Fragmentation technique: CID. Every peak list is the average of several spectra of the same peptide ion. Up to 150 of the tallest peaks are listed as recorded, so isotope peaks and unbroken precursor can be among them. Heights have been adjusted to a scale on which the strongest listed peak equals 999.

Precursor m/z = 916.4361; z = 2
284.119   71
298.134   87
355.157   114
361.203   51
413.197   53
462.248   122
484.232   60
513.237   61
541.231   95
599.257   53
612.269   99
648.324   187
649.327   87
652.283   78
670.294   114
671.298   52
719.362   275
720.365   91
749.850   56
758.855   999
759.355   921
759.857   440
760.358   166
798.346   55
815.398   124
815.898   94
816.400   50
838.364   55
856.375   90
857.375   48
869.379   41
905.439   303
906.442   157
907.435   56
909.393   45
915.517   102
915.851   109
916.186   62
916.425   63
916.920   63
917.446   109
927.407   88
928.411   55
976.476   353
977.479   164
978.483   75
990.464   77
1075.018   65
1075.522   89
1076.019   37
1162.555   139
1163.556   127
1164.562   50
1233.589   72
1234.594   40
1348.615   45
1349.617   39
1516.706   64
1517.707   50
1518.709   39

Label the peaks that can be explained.
284.119 = int(PAD), 298.134 = b_3-H2O, 355.157 = int(PADA), 361.203 = y_3, 413.197 = b_4, 462.248 = y_4, 484.232 = b_5, 541.231 = int(PADAW), 599.257 = b_6, 612.269 = int(PADAWA), 648.324 = y_5, 649.327 = y_5 iso1, 652.283 = b_7-H2O, 670.294 = b_7, 671.298 = b_7 iso1, 719.362 = y_6, 720.365 = y_6 iso1, 749.850 = y_13-H2O²⁺, 758.855 = y_13²⁺, 759.355 = y_13²⁺ iso1, 759.857 = y_13²⁺ iso2, 760.358 = y_13²⁺ iso3, 815.398 = y_14²⁺, 815.898 = y_14²⁺ iso1, 816.400 = y_14²⁺ iso2, 838.364 = b_8-H2O, 856.375 = b_8, 857.375 = b_8 iso1, 905.439 = y_7, 906.442 = y_7 iso1, 907.435 = y_7 iso2, 909.393 = b_9-H2O, 916.425 = precursor²⁺, 916.920 = precursor²⁺ iso1, 927.407 = b_9, 928.411 = b_9 iso1, 976.476 = y_8, 977.479 = y_8 iso1, 978.483 = y_8 iso2, 1162.555 = y_9, 1163.556 = y_9 iso1, 1164.562 = y_9 iso2, 1233.589 = y_10, 1234.594 = y_10 iso1, 1348.615 = y_11, 1349.617 = y_11 iso1, 1516.706 = y_13, 1517.707 = y_13 iso1, 1518.709 = y_13 iso2

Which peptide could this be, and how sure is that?
DSLPADAWAWAWTDVK
Certainty: very high, 99%

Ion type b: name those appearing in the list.
b4, b5, b6, b7, b8 and b9.

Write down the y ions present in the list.
y3, y4, y5, y6, y7, y8, y9, y10, y11, y13 and y14.

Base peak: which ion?
m/z 758.855, ion y_13²⁺, the last 13 residues (PADAWAWAWTDVK), charge 2+.

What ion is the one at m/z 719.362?
At m/z 719.362: y_6, corresponding to the last 6 residues (AWTDVK), charge 1+.